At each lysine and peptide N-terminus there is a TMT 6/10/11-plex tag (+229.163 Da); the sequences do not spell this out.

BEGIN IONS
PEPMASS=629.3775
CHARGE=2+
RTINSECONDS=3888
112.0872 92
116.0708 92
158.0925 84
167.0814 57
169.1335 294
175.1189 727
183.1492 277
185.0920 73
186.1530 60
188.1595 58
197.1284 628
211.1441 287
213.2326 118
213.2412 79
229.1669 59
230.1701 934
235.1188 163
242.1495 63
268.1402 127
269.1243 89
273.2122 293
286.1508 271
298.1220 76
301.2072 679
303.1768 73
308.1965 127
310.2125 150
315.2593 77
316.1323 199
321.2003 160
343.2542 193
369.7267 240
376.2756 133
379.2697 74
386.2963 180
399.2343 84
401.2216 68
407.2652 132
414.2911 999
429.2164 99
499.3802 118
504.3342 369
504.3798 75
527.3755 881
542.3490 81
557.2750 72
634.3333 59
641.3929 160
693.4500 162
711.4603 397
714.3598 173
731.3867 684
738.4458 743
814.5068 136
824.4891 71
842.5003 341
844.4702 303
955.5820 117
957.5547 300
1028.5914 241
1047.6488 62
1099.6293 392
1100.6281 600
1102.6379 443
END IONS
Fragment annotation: y1+ = 175.1189 | y2+ = 303.1768 | y5+ = 634.3333 | y6+ = 731.3867 | y7+ = 844.4702 | y8+ = 957.5547 | b1+ = 301.2072 | b2+ = 414.2911 | b3+ = 527.3755 | b5+ = 711.4603 | b6+ = 842.5003 | b7+ = 955.5820 | y1-NH3+ = 158.0925 | y2-NH3+ = 286.1508 | y3-NH3+ = 399.2343 | y6-NH3+ = 714.3598 | b5-H2O+ = 693.4500 | b6-H2O+ = 824.4891 | a1+ = 273.2122 | a2+ = 386.2963 | a3+ = 499.3802 | a6+ = 814.5068 | int. PS-H2O = 167.0814 | int. LP-CO = 183.1492 | int. PS = 185.0920 | int. LP = 211.1441 | int. IQ = 242.1495 | int. PSM-H2O = 298.1220 | int. PSM = 316.1323 | int. LPSM = 429.2164 | int. PSMIQ = 557.2750 | imm. R-NH3 = 112.0872 | cleaved tag = 230.1701
What it could be:
* ALLPSMIQR [very strong]
Chemical formula: C53[13C]4H101N14[15N]O14S
Calculated mass: 1256.7478 Da
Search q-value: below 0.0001
From protein: Dehydrogenase/reductase SDR family member 7B (DHRS7B, A0A9L0SWW1)
Residues: 279-287
Taxon: Equus caballus
Neutral mass: 1256.740 Da
Order not fixed by the main ion series: none

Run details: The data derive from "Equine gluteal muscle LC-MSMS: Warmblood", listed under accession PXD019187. The sample analysed here came from Equus caballus. Experimental condition: strain: Warmblood; material: gluteus medius muscle; mixed groups: myofibrillar myopathy and control horses in one TMT10 set; extract: RIPA buffer protein extract, tryptic peptides. Digest: trypsin. The spectra were recorded on Q Exactive HF.